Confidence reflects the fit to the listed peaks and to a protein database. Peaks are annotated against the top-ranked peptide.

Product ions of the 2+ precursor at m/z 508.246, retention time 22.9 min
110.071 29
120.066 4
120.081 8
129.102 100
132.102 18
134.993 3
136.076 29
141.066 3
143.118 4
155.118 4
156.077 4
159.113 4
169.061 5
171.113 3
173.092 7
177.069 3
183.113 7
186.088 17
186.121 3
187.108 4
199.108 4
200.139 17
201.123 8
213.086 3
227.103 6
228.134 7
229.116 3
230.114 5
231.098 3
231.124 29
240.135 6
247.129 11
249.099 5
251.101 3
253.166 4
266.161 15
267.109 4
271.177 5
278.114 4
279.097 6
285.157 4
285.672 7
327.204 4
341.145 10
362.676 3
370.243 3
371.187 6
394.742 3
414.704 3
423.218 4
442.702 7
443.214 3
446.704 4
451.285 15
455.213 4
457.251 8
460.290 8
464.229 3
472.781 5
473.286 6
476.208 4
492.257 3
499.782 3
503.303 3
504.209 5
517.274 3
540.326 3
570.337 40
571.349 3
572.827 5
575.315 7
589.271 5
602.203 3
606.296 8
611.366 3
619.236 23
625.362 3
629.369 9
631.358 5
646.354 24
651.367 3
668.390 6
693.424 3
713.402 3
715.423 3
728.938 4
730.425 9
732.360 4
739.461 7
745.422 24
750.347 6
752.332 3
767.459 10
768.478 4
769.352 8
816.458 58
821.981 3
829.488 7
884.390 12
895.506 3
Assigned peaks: 132.102 -> y1 +L, 247.129 -> y2 +D, 266.161 -> b2 +KH, 492.257 -> b4 +PE, 606.296 -> b5 +N, 884.390 -> b7 +YD, 442.702 -> b7++, 229.116 -> y2-H2O, 589.271 -> b5-NH3, 752.332 -> b6-NH3, 110.071 -> imm(H), 136.076 -> imm(Y)
Ranked matches:
- KHPENYDL, 98%
Mods: none
Formula: C45H66N12O15
Calculated monoisotopic mass: 1014.4771 Da
Bonds covered: 5 of 7
From protein: General transcription factor II-I (GTF2I, P78347)
Location: 160-167
Protein's organism: Homo sapiens
Measured neutral mass: 1014.477 Da
Order not fixed by the main ion series: K1-H2, P3-E4

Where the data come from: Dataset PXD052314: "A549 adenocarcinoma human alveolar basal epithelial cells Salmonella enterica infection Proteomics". Organisms in this study: Escherichia coli and Homo sapiens. Recorded for this sample: strain: A549; material: cells. Digestion protocol: none (no protease). Note that the data were acquired on Orbitrap Exploris 480 with HCD fragmentation.